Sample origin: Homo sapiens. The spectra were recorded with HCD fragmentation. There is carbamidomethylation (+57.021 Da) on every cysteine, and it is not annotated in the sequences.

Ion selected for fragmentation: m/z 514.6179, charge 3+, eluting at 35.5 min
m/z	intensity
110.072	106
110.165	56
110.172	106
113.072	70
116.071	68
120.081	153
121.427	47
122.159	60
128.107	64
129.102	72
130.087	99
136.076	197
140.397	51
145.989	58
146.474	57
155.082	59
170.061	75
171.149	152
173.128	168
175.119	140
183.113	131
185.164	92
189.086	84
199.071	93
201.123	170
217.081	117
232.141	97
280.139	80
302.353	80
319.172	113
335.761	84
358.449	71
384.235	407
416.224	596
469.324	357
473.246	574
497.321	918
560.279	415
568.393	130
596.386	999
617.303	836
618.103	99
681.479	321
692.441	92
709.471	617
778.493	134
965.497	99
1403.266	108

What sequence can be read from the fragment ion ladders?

The precursor is at m/z 514.6179, its charge is 3+, and its neutral mass is 1540.832 Da.

y series, read from the C-terminus, beginning at water plus a proton (19.018):
y1 175.119: +156.101 = R
y2 232.141: +57.022 = G
y3 319.172: +87.031 = S
y4 416.224: +97.052 = P
y5 473.246: +57.022 = G
y6 560.279: +87.033 = S
y7 617.303: +57.024 = G
Step from the final y ion to the whole peptide (MH+): 924.54 = unidentified residues

The b series is read from the N-terminus and starts from a proton (1.007):
b? 384.235: +383.228 = unidentified residues
b? 497.321: +113.086 = L/I
b? 596.386: +99.065 = V
b? 709.471: +113.085 = L/I

From b 709.471, y 617.303 and the neutral mass: 216.07 = a gap that fits D + T, or E + S (order open)

That gives [383.228]LVL[216.07]GSGPSGR; these steps do not settle the rest. L is written for L/I.

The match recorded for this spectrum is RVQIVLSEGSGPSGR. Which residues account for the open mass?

The gap of 383.228 is RVQ, calculated 383.228.
The gap of 216.07 is SE, calculated 216.075.
Peptide mass: 1540.832 Da (calculated).

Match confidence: secure, 99%
Matched peaks: {"155.08": "int GP", "173.13": "int LS-CO", "175.12": "y1", "183.11": "int LS-H2O", "189.09": "int SE-CO", "199.07": "int SE-H2O", "201.12": "int LS", "217.08": "int SE", "232.14": "y2", "319.17": "y3", "384.24": "b3", "416.22": "y4", "469.32": "a4", "473.25": "y5", "497.32": "b4", "560.28": "y6", "568.39": "a5", "596.39": "b5", "617.30": "y7", "681.48": "a6", "692.44": "b6-NH3", "709.47": "b6", "778.49": "b7-H2O"}